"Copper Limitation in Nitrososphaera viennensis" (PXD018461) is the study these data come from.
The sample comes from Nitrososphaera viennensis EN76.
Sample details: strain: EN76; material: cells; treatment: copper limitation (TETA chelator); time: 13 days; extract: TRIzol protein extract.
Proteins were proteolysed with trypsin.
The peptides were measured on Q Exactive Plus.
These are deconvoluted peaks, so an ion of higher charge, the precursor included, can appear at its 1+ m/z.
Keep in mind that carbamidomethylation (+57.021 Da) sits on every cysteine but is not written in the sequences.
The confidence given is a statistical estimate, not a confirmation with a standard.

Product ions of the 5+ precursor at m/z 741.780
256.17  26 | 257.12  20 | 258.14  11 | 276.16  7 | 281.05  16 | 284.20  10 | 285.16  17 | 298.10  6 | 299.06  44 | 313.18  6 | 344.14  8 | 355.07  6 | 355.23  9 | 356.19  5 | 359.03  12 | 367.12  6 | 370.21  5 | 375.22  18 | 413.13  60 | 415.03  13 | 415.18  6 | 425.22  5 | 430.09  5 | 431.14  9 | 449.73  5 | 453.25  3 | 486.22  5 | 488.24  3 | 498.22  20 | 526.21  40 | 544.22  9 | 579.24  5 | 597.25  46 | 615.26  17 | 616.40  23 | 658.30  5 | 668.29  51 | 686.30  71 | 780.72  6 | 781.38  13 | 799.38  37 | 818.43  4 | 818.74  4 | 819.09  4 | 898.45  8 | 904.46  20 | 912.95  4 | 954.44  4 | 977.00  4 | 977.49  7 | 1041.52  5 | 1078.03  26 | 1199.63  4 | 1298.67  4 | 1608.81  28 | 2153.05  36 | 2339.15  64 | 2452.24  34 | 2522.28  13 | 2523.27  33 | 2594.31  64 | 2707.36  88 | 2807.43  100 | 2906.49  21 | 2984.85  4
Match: EADDLAAIVVNAALSVAEKTDGGFRMDVDDIKVEK
Probability correct: 99%
Alternative assignments: none
Mods: none
Calculated mass: 3703.8615 Da
Explained intensity: 73%
Bond coverage: 18 of 34
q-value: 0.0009
Source protein: Archaeal thermosome (thsA, A0A060HVX6)
Location: 174-208
Residues the ladder does not order: E1-D4, V10-N11, S15-V16, T20-D21, G22-D30, I31-K32, E34-K35
Peaks accounted for: 276.16 y2; 375.22 y3; 616.40 y5; 1608.81 y14; 912.95 y16^2; 977.00 y17^2; 1041.52 y18^2; 2153.05 y19; 2339.15 y21; 2452.24 y22; 2523.27 y23; 2594.31 y24; 2807.43 y26; 2906.49 y27; 431.14 b4; 544.22 b5; 615.26 b6; 686.30 b7; 799.38 b8; 898.45 b9; 258.14 y2-H2O; 298.10 b3-H2O; 413.13 b4-H2O; 526.21 b5-H2O; 597.25 b6-H2O; 668.29 b7-H2O; 781.38 b8-H2O; 658.30 a7; 256.17 internal LAA; 257.12 internal NAA; 284.20 internal AIV; 285.16 internal VNA; 313.18 internal VVN; 344.14 internal DDL; 355.23 internal AAIV; 356.19 internal VNAA; 370.21 internal NAAL